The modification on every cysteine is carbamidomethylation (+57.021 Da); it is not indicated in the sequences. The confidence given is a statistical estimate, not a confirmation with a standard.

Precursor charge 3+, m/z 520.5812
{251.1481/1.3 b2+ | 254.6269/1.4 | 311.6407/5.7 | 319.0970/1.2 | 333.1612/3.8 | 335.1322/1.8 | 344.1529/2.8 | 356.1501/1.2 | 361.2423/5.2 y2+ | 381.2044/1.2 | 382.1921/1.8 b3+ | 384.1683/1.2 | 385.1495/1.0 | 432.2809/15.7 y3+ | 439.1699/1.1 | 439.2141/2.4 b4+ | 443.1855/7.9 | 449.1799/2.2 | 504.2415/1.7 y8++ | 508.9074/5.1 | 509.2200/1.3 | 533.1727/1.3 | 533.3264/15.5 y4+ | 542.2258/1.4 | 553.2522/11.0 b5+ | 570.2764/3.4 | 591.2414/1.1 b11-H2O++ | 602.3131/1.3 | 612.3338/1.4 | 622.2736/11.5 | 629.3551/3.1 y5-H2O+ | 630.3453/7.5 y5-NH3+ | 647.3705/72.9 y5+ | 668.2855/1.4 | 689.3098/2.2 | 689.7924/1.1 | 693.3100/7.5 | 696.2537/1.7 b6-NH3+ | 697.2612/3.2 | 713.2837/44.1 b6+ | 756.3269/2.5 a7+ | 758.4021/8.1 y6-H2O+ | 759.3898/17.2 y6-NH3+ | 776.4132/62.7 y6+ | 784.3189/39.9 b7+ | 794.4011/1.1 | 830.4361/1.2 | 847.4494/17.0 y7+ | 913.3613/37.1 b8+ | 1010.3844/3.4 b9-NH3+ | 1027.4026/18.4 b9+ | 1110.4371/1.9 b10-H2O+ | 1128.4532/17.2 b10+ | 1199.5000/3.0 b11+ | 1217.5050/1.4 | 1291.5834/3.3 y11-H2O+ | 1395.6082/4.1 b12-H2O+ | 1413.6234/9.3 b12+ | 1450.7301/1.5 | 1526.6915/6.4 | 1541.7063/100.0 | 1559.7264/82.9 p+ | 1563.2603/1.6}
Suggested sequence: IHMGNCAENTAK(hib)K (fairly confident)
PTMs: hydroxyisobutyrylation on K12; Chemical formula: C63H106N20O22S2; Monoisotopic mass: 1558.7232 Da; Error: -0.9 ppm; Intensity explained: 73%; Bonds covered: 11 of 12; Source protein: Acetyl-CoA acetyltransferase, mitochondrial (Acat1, Q8QZT1); Residues the ladder does not order: I1-H2

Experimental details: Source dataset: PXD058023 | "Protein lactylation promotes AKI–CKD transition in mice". Sample source (organism): Mus musculus. Experimental condition: material: kidney. The digest was prepared with trypsin. Run on timsTOF Pro. Multiply charged fragments may be listed at their singly charged m/z, since the data were charge-deconvoluted.